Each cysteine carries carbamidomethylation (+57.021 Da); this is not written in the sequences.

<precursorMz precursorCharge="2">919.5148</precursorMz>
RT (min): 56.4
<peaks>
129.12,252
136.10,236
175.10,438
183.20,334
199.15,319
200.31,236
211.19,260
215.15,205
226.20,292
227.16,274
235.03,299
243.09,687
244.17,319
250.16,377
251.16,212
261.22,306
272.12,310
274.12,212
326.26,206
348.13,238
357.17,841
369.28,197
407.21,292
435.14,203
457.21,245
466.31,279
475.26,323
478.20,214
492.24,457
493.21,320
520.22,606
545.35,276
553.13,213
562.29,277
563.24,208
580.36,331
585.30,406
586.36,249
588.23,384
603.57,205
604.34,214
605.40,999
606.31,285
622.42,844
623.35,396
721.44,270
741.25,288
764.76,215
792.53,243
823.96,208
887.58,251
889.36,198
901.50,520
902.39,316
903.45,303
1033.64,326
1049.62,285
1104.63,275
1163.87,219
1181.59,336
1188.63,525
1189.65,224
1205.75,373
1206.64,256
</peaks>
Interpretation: LENYITALQAVPPRPR
How sure: near certain
Modifications: none
Molecular formula: C83H136N24O23
Intensity explained: 38%
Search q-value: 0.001
Source protein: Amyloid-beta precursor protein (APP, P05067)
Organism: Homo sapiens
Neutral mass: 1837.015 Da
Order not fixed by the main ion series: L1-E2, L8-Q9, P12-R14
Marked peaks:
imm Y 136.10
y1 175.10
a2 215.15
b2 243.09
y2 272.12
b3 357.17
a4 492.24
b4 520.22
y11²⁺ 603.57
y5-H2O 604.34
y5 622.42
y5 iso1 623.35
y6 721.44
y7 792.53
b8-NH3 901.50
b8-NH3 iso1 902.39
y9 1033.64
y10 1104.63
y11 1205.75
y11 iso1 1206.64

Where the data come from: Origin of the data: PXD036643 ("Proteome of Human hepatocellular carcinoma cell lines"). This one is from Homo sapiens. The sample: run type: fraction series; strain: HCCLM3; material: cultured cells; health: hepatocellular carcinoma; medium: DMEM with 10% fetal bovine serum; extract: whole-cell lysate tryptic peptides, high-pH reversed-phase fractionated; fraction: 1. Digest: trypsin. Mass spectrometer: Q Exactive HF. Fragmentation method: HCD. Low-resolution MS/MS; allow 0.5 m/z on fragment masses.